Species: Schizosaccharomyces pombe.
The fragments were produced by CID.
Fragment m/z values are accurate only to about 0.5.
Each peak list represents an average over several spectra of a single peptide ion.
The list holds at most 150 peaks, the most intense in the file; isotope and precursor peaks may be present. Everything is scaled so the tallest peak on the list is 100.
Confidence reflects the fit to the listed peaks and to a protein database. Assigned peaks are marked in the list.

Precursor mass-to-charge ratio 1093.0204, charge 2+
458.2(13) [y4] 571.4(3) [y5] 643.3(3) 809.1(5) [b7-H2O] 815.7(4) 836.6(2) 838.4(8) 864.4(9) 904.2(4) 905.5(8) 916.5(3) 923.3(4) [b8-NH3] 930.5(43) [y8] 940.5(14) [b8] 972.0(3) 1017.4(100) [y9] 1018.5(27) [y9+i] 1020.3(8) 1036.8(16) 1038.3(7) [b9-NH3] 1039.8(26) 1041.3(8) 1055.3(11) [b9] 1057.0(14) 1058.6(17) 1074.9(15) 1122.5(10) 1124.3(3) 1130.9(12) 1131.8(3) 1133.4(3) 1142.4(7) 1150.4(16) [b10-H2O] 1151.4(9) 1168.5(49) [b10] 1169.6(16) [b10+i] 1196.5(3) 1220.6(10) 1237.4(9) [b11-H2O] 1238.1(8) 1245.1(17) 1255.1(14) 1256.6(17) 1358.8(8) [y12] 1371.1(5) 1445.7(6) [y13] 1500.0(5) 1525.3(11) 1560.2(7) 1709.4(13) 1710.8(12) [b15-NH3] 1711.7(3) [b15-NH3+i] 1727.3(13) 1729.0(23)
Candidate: NAFEYDSLDISPFDLPDVK
Certainty: 99%
Formula: C100H145N21O34; Calculated monoisotopic mass: 2184.0263 Da; Explained intensity: 50%; Bond coverage: 8 of 18; From protein: ATP-dependent DNA helicase pfh1 (pfh1, Q9UUA2); Protein positions: 636-654; Species: Schizosaccharomyces pombe; Residues whose order the peaks leave open: N1-D6, P12-D14, P16-K19